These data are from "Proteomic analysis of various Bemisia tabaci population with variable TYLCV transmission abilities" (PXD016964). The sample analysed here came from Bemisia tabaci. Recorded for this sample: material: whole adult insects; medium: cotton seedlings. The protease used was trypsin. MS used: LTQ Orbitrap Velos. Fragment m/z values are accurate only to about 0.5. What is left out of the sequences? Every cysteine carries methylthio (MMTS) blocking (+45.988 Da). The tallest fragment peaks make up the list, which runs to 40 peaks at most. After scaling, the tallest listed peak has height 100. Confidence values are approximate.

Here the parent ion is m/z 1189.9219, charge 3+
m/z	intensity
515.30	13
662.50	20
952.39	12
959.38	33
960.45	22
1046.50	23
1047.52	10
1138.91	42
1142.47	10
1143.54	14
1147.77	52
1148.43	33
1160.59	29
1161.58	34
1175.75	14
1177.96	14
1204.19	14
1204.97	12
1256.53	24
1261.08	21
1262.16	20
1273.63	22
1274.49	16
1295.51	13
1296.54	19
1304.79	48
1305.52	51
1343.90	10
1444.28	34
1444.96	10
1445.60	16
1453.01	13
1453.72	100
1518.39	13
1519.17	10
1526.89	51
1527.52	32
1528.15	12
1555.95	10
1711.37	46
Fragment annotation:
y5 515.30
y6 +F 662.50
y9 +PTV 959.38
y10 +S 1046.50
y11 +N 1160.59
y12 +I 1273.63
b19++ 1147.77
b20++ +I 1204.19
b21++ +N 1261.08
b22++ +S 1304.79
b25++ +PTV 1453.01
b26++ +F 1526.89
y11-H2O 1142.47
y11-NH3 1143.54
y12-NH3 1256.53
b22-H2O++ 1295.51
b25-H2O++ 1444.28
b19-H2O++ or b19-NH3++ 1138.91
y9 isotope 960.45
y10 isotope 1047.52
y12 isotope 1274.49
Best hit: HSVNNPYSQFQEEYTLDQIINSPTVFGPLTK at M+1 [low]
Neutral mass: 3566.744 Da (M+1 peak)